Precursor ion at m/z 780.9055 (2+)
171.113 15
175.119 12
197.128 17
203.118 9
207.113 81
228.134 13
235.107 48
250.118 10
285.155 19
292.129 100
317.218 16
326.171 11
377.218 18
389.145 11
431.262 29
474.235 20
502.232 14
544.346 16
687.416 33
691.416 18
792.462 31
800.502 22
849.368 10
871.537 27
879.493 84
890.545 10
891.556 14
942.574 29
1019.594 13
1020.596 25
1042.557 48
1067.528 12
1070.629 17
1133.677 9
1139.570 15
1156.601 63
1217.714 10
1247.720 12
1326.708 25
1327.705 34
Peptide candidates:
1. AYGLNYSTFINGLK, probability 0.99
Modifications: none | Elemental formula: C73H109N17O21 | Calculated mass: 1559.7984 Da | Explained intensity: 66% | Bonds covered: 10 of 13 | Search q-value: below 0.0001 | Measured neutral mass: 1559.796 Da
Peak annotations: 171.113 -> int(GL) | 207.113 -> a2 | 228.134 -> int(LN) | 235.107 -> b2 | 285.155 -> int(GLN) | 292.129 -> b3 | 317.218 -> y3 | 431.262 -> y4 | 502.232 -> b5-NH3 | 544.346 -> y5 | 691.416 -> y6 | 792.462 -> y7 | 879.493 -> y8 | 1042.557 -> y9 | 1139.570 -> y10-NH3 | 1156.601 -> y10 | 1326.708 -> y12 | 1327.705 -> y12 isotope
Looks chimeric with: ITEFQAAIGTLQLR, charge 2, m/z 780.94; its peaks: 175.119 -> y1 | 687.416 -> y6 | 800.502 -> y7 | 871.537 -> y8 | 942.574 -> y9 | 1070.629 -> y10

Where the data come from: Sample source (organism): Aquifex aeolicus. Conditions of this sample: strain: VF5; material: cells; medium: SME mineral medium with thiosulfate under H2/CO2; time: late exponential phase; extract: total protein extract (5% SDS), S-Trap digestion. Enzyme used for proteolysis: trypsin. Instrument = Q Exactive; fragmentation = HCD.